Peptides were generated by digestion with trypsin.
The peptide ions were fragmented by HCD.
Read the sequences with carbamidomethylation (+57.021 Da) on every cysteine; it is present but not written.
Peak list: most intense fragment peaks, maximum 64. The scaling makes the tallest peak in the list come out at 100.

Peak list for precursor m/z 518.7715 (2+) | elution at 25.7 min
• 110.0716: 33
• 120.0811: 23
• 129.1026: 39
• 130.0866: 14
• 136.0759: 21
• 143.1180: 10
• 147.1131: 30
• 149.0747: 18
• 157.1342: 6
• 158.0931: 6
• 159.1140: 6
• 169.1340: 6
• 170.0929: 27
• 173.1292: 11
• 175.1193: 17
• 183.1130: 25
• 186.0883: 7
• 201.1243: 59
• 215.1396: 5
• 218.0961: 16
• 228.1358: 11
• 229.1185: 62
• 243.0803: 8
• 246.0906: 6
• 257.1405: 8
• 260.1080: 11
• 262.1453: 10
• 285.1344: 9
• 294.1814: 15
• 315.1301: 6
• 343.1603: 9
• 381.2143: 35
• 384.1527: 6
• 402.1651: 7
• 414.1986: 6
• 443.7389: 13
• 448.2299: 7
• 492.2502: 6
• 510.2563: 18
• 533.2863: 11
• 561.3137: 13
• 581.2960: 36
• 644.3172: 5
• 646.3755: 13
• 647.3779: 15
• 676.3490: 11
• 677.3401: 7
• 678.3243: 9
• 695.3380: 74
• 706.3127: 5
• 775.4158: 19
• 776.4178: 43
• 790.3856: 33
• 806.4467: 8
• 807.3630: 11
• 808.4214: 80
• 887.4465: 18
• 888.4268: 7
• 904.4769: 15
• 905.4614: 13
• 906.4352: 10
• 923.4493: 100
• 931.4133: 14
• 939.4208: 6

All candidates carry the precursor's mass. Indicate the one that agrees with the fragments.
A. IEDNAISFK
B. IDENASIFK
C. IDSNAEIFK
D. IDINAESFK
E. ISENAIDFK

Pick D, IDINAESFK.

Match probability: 0.99
Fragment assignments:
147.1131 → y1
294.1814 → y2
381.2143 → y3
510.2563 → y4
581.2960 → y5
695.3380 → y6
808.4214 → y7
923.4493 → y8
229.1185 → b2
129.1026 → y1-H2O
130.0866 → y1-NH3
492.2502 → y4-H2O
201.1243 → a2
158.0931 → int(NA-CO)
186.0883 → int(NA)
228.1358 → int(IN)
315.1301 → int(NAE)
343.1603 → int(DIN)
402.1651 → int(NAES)
414.1986 → int(DINA)
120.0811 → immonium F